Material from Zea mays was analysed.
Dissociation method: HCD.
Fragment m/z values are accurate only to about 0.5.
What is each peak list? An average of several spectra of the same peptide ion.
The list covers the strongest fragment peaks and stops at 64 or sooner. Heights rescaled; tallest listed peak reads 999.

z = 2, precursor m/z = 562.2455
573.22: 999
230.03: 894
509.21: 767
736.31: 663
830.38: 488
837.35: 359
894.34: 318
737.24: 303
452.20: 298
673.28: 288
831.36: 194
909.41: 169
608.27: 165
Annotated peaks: b2 at 230.03 | y5 at 573.22 | b6 at 608.27 | y6 at 736.31 | y6 isotope at 737.24 | y7 at 837.35 | y8 at 894.34
Top hit: NDGTYGPM[+15.9949]PR (confidence 99%)
PTMs: oxidation on M8 | Elemental formula: C46H70N14O17S | Calculated monoisotopic mass: 1122.4764 Da | Residues the ladder does not order: N1-D2, P7-R10